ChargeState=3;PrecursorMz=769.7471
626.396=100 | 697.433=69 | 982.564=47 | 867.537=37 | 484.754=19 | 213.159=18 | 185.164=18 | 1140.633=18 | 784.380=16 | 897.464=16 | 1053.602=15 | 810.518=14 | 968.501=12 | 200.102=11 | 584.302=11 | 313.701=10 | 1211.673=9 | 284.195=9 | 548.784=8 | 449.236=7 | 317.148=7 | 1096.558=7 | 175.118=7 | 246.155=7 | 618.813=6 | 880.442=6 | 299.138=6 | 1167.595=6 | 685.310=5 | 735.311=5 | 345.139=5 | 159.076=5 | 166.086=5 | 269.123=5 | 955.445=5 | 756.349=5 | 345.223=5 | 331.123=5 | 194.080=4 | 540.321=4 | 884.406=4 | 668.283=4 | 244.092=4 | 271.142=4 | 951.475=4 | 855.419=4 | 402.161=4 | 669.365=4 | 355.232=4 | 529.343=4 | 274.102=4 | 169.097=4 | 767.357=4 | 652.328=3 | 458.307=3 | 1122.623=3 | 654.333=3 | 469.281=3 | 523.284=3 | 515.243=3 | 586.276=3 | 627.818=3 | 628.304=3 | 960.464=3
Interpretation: IVAANAEDLAQASADGLAPALVAR
ID confidence: 0.99
Could also be: none
Chemical formula: C99H167N29O34
Bonds covered: 19 of 23
Precursor neutral mass: 2306.219 Da
Residues the ladder does not order: I1-V2, N5-D8
Annotated peaks: internal AS 159.076 | internal AP 169.097 | y1 175.118 | a2 185.164 | internal AQ 200.102 | b2 213.159 | internal ADG 244.092 | y2 246.155 | internal SAD 274.102 | b3 284.195 | y6++ 313.701 | internal SADG 331.123 | internal ASAD 345.139 | y3 345.223 | b4 355.232 | y4 458.307 | b6-NH3 523.284 | y5 529.343 | y6 626.396 | b7-NH3 652.328 | y7 697.433 | b8-NH3 767.357 | b8 784.380 | y8 810.518 | y9 867.537 | b9-NH3 880.442 | b9 897.464 | b10-NH3 951.475 | b10 968.501 | y10 982.564 | y11 1053.602 | b11 1096.558 | y12-H2O 1122.623 | y12 1140.633 | b12 1167.595 | y13 1211.673

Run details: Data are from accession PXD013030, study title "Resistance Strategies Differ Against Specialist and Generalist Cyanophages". Experimental condition: organism: Synechococcus; treatment: cyanophage infection. enzyme=trypsin. For these measurements the instrument was Q Exactive and fragmentation was done by HCD.